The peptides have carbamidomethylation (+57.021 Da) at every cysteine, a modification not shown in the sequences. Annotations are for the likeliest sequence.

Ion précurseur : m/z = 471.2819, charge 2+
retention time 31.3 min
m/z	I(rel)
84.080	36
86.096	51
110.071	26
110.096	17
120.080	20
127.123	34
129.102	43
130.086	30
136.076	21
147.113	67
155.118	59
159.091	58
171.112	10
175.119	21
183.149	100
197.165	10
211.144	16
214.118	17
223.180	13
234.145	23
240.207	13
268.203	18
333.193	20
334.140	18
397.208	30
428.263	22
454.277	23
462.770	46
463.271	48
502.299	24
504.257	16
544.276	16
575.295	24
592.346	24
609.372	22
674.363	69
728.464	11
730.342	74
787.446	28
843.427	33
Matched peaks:
147.113	y1
333.193	y2
504.257	y4
575.295	y5
674.363	y6
787.446	y7
155.118	b1
268.203	b2
609.372	b6
129.102	y1-H2O
130.086	y1-NH3
211.144	b4-NH3++
592.346	b6-NH3
127.123	a1
240.207	a2
462.770	precursor-NH3++
171.112	internal VA
84.080	immonium K-NH3
86.096	immonium L/I
159.091	immonium W
463.271	precursor-NH3++ isotope
Potential peptides:
#1 [Delta:H(2)C(2)]-KIVAGNWK, 0.90
Modifications: an acetaldehyde adduct on the N-terminus; Theoretical neutral mass: 940.5494 Da; Mass error: -0.2 ppm; Intensity explained: 59%; Observed mass: 940.549 Da; Order not fixed by the main ion series: G5-N6

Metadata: The biological material was derived from Prevotella intermedia ATCC 25611 = DSM 20706. The sample: strain: ATCC 25611. Digest: trypsin. MS used: Orbitrap Fusion Lumos.